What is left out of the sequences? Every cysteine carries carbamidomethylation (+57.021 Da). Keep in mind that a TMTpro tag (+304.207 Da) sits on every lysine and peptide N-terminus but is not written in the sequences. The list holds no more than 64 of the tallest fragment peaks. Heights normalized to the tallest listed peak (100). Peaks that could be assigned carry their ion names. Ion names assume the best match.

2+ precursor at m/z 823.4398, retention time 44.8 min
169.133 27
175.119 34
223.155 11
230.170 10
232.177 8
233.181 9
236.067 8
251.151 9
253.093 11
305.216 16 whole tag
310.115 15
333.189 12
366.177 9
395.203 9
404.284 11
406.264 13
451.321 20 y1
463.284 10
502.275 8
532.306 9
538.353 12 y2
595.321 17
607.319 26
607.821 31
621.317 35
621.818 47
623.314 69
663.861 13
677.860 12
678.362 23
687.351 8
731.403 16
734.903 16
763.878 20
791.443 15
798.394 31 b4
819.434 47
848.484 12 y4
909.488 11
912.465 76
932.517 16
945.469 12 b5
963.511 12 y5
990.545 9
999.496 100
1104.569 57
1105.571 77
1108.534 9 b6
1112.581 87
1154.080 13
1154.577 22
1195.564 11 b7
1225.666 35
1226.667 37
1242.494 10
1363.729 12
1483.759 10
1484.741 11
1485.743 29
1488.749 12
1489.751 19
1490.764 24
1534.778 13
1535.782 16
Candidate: SYQDFYSK
Estimated probability: 0.65

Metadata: The sample analysed here came from Mus musculus. The sample: extract: streptavidin-enriched biotinylated proteins; fraction: fraction 7. The digesting enzyme was trypsin. Fragmentation technique: HCD.